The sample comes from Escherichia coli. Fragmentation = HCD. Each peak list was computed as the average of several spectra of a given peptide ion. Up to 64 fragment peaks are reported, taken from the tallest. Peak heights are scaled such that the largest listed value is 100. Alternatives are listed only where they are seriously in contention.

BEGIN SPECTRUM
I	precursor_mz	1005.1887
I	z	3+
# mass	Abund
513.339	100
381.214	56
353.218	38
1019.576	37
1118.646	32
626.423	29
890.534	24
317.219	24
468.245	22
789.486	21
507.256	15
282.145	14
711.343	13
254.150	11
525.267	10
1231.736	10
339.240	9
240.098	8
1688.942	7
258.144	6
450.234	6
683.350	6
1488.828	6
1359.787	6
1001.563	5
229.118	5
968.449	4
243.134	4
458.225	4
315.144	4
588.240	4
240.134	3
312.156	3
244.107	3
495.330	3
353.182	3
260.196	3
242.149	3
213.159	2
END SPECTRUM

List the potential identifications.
{"Q[-17.0265]VAVSGWQENSGVSLEQLVETYLPVGLK": "99%"}

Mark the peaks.
260.196	y2
317.219	y3
513.339	y5
626.423	y6
789.486	y7
890.534	y8
1019.576	y9
1118.646	y10
1231.736	y11
1359.787	y12
1488.828	y13
1688.942	y15
282.145	b3
381.214	b4
468.245	b5
525.267	b6
711.343	b7
968.449	b9
1001.563	y9-H2O
450.234	b5-H2O
507.256	b6-H2O
254.150	a3
353.218	a4
683.350	a7
213.159	int(LV)
229.118	int(VE)
240.134	int(AVS-H2O)
242.149	int(QL)
243.134	int(LE)
244.107	int(GW)
258.144	int(AVS)
315.144	int(WQ)
458.225	int(SLEQ)

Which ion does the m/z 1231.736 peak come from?
The signal at m/z 1231.736 corresponds to y11, namely the last 11 residues (LVETYLPVGLK), charge 1+.

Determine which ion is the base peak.
What appears at m/z 513.339 is y5, namely the last 5 residues (PVGLK), charge 1+.